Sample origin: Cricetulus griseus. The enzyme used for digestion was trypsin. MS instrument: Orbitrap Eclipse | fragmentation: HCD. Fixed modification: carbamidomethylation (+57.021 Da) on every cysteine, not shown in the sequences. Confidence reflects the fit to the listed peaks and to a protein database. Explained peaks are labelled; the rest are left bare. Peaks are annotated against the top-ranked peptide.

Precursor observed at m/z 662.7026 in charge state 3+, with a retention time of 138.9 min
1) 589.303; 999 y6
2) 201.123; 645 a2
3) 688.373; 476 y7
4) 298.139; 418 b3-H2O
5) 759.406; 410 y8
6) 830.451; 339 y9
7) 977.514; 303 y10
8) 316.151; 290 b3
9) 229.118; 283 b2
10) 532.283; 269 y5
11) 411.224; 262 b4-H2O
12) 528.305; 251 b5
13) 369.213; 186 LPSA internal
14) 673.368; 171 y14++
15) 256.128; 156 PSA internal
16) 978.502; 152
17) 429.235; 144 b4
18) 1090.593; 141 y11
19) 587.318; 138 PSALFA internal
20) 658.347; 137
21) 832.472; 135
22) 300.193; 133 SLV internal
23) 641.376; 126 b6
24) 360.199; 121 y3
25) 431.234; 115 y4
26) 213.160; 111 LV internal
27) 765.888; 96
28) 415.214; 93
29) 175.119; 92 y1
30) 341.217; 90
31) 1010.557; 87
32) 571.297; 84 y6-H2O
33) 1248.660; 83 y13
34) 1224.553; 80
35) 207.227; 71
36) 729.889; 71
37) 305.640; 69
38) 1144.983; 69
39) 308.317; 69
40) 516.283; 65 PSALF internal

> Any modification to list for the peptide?
No, none to report.

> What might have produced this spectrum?
- DLSLVLPSALFAAVGTAGQR	0.99

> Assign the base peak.
m/z 589.303 is identified as y6, representing the last 6 residues (GTAGQR), charge 1+.

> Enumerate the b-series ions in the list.
b2, b3, b4, b5 and b6.

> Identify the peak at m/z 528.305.
m/z 528.305 is b5: the first 5 residues (DLSLV), charge 1+.